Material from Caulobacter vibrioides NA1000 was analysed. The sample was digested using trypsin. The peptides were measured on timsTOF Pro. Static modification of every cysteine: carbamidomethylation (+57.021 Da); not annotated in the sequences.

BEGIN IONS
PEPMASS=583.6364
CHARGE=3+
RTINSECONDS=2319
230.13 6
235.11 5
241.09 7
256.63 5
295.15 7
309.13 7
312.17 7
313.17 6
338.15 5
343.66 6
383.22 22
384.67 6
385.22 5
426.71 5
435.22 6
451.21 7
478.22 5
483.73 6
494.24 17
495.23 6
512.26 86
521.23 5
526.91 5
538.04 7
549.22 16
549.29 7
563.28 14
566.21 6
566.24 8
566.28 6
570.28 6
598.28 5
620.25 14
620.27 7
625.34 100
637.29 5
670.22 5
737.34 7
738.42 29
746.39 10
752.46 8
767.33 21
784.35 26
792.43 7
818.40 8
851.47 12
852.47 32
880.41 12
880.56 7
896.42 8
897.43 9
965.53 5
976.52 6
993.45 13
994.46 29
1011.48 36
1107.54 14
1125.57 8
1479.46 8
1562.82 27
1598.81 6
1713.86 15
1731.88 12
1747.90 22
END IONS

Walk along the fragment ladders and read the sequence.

The precursor ion (m/z 583.6364, charge 3+) has a neutral mass of 1747.887 Da.

Start at 19.018 (water plus a proton) and follow the y series from the C-terminus:
y2 312.17: +293.15 = possibly H + R
y3 383.22: +71.05 = A
y4 512.26: +129.04 = E
y5 625.34: +113.08 = L/I
y6 738.42: +113.08 = L/I
y7 852.47: +114.05 = N
y? 1562.82: +710.35 = unidentified residues
From the last y ion up to MH+: 186.07 = W

b fragments, read from the N-terminus, starting with one proton (1.007):
b? 566.24: +565.23 = unidentified residues
b? 637.29: +71.05 = A
b? 784.35: +147.06 = F
b? 897.43: +113.08 = L/I
b? 1011.48: +114.05 = N

b 566.24 plus y 1562.82 differs from the neutral mass plus two protons by 379.16 = unidentified residues

What the steps support is W<gap 379.16>AFLNLLEA<gap 293.15>; they leave the rest open. Leu and Ile weigh the same, so both are written L.

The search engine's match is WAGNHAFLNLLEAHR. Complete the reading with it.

Gap 379.16 -> AGNH (379.160)
Gap 293.15 -> HR (293.160)
Whole peptide: calculated 1747.891 Da, measured 1747.887.

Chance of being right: 0.99
Matched peaks:
230.13: a2
256.63: y4++
295.15: y2-NH3
312.17: y2
313.17: y5++
383.22: y3
494.24: y4-H2O
495.23: y4-NH3
512.26: y4
549.22: b5-NH3
566.24: b5
625.34: y5
637.29: b6
738.42: y6
746.39: y13++
767.33: b7-NH3
784.35: b7
852.47: y7
880.41: b8-NH3
897.43: b8
994.46: b9-NH3
1011.48: b9
1107.54: b10-NH3
1562.82: y14